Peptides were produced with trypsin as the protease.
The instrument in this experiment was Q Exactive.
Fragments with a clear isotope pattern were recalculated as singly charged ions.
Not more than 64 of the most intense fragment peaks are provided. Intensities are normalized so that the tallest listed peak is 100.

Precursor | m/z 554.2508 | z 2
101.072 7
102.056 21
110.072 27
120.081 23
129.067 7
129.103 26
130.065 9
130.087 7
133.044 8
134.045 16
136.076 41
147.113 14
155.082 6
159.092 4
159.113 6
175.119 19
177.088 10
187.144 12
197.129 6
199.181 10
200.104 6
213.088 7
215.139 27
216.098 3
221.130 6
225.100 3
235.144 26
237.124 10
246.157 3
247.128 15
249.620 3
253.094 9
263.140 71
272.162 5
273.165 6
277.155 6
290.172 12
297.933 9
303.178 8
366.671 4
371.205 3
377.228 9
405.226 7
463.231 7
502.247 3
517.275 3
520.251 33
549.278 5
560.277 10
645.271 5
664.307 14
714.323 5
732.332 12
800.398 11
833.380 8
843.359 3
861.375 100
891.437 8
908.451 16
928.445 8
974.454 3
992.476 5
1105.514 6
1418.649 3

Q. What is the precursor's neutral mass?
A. Subtract 1.00728 from the m/z and multiply the result by 2: 1106.487 Da.

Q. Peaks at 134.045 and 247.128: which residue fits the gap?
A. The spacing comes out at 113.083. That corresponds to leucine or isoleucine (L/I), residue mass 113.084.

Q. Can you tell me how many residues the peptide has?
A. Residues: 10.

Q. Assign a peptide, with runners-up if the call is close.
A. GPLHDPDELD
Confidence: 0.99

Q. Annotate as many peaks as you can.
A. 102.056 -> imm E, 110.072 -> imm H, 134.045 -> y1+, 155.082 -> b2+, 247.128 -> y2+, 366.671 -> b7++, 377.228 -> a4+, 405.226 -> b4+, 463.231 -> int(PLHD), 502.247 -> b5-H2O+, 520.251 -> b5+, 714.323 -> b7-H2O+, 732.332 -> b7+, 833.380 -> a8+, 843.359 -> b8-H2O+, 861.375 -> b8+, 974.454 -> b9+

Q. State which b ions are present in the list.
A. b2, b4, b5, b7, b8 and b9.